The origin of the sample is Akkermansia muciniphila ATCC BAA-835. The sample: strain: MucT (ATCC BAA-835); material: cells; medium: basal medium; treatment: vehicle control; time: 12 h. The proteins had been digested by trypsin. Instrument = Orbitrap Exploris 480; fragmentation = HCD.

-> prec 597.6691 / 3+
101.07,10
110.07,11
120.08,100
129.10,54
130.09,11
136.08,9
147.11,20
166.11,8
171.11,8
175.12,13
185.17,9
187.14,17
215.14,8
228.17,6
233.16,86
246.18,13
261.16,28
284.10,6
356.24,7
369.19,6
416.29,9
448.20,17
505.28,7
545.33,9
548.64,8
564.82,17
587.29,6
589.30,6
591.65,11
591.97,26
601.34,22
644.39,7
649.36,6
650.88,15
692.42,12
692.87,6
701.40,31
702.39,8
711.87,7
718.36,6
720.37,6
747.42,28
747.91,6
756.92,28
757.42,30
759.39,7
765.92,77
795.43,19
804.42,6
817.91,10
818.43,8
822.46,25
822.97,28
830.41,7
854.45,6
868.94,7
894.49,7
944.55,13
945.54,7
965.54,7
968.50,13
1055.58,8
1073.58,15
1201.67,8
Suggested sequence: FLETVKEGDKVEGIVK
Estimated probability: 50%
Runners-up: FLETVKEGDKVEGLVK - 50%
I/L variants: identical fragment masses.
Annotation (best match):
120.08 → F immonium
129.10 → y1-H2O
130.09 → y1-NH3
147.11 → y1
171.11 → int. GI
228.17 → y2-H2O
233.16 → a2
246.18 → y2
261.16 → b2
416.29 → y4
545.33 → y5
548.64 → y15+++
601.34 → y11++
650.88 → y12++
701.40 → y13++
756.92 → y14-H2O++
757.42 → y14-NH3++
765.92 → y14++
822.46 → y15++
822.97 → y15++ 13C
944.55 → y9
1055.58 → y10-H2O
1073.58 → y10
1201.67 → y11